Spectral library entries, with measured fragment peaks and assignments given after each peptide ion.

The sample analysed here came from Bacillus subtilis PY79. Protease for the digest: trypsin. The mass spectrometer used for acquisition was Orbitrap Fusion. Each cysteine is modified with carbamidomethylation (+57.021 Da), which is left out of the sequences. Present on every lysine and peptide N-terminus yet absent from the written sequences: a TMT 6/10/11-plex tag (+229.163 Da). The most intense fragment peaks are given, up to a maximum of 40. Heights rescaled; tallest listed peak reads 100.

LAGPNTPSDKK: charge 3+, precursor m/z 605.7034
175.119   5%
176.160   5%
230.171   31% "cleaved tag"
259.267   100%
315.260   9% "a1"
343.255   11% "b1"
376.277   5% "y1"
414.293   9% "b2"
471.314   10% "b3"
531.304   9%
573.831   55%
575.404   8%
584.354   6%
682.411   7% "b5"
701.474   10%
733.536   22% "y2"
758.409   5%
783.458   5% "b6"
874.517   7%
988.522   19%
1029.628   5%
1032.647   27% "y5"
1049.576   5%
1082.570   8% "b9"
1133.697   5% "y6"
1209.739   5%
1243.682   5%
1314.720   4%
1344.793   10% "y8"
1401.813   12% "y9"
1472.852   14% "y10"
1498.845   8%
1500.840   8%
1585.933   6%
1592.914   12%
1639.950   10%
1656.969   48%
1750.043   11%
1797.078   8%
1815.098   85% "prec"
Chance of being right: 0.99

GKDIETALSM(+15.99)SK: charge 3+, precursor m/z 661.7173
176.160   5%
229.255   4%
230.171   32% "cleaved tag"
248.181   16%
259.267   100%
376.277   10% "y1"
463.309   5% "y2"
633.379   11% "y4-CH4SO"
653.393   4%
746.464   5% "y5-CH4SO"
759.484   23% "b3"
811.523   7%
956.540   4%
973.607   5% "a5"
1001.607   12% "b5"
1009.624   4%
1074.658   5% "a6"
1102.655   12% "b6"
1109.686   9%
1137.682   19%
1145.692   6% "a7"
1164.645   6%
1165.636   13%
1173.694   15% "b7"
1179.696   5%
1180.721   9%
1208.720   8%
1277.741   5%
1286.778   8% "b8"
1294.770   8%
1322.777   32%
1373.807   4% "b9"
1450.922   8%
1564.011   4%
1762.021   30%
1826.024   4%
1901.138   8%
1919.147   44%
1941.167   6%
1984.163   11%
Chance of being right: 0.99

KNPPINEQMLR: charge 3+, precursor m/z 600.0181
175.119   10% "y1"
230.171   25% "cleaved tag"
248.181   5%
259.267   100%
376.277   4%
429.303   5%
430.301   7%
543.346   4%
544.344   6%
547.304   7% "y4"
559.435   19% "a1"
587.430   17% "b1"
673.478   23% "a2"
701.473   43% "b2"
770.531   5% "a3"
790.390   12% "y6"
798.528   16% "b3"
820.963   13%
867.584   6%
903.474   7% "y7"
980.668   6% "a5"
1000.526   26% "y8"
1008.664   11% "b5"
1040.566   11%
1080.555   6% "y9-NH3"
1097.580   38% "y9"
1097.647   6%
1122.707   15% "b6"
1211.622   12% "y10"
1223.754   5% "a7"
1251.752   18% "b7"
1268.776   5%
1351.813   6% "a8"
1379.809   16% "b8"
1481.792   9%
1483.786   13%
1622.893   9%
1639.916   38%
1781.021   12%
1798.047   66% "prec"
Chance of being right: 0.99

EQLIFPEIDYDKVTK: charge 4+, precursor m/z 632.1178
120.081   33% "Imm-F"
136.076   3% "Imm-Y"
199.108   12% "internal PE-CO"
227.103   19% "internal PE"
230.171   20% "cleaved tag"
259.268   59%
359.214   9% "b1"
376.277   13% "y1"
455.215   6% "internal PEID"
459.278   5% "a2"
477.325   16% "y2"
487.273   56% "b2"
572.363   23% "a3"
576.394   8% "y3"
600.358   100% "b3"
685.447   10% "a4"
713.442   72% "b4"
775.527   4%
776.526   7%
832.516   4% "a5"
860.511   24% "b5"
933.654   46% "y4"
1048.679   16% "y5"
1053.616   4%
1054.616   9%
1086.605   4% "b7"
1090.567   4%
1168.643   4%
1169.643   10%
1211.732   56%
1281.726   6%
1282.729   7%
1326.769   57% "y7"
1439.853   58% "y8"
1507.820   12%
1550.889   11% "y9-H2O"
1568.899   37% "y9"
1647.940   6% "y10-H2O"
1665.952   79% "y10"
1813.018   12% "y11"
Chance of being right: 0.99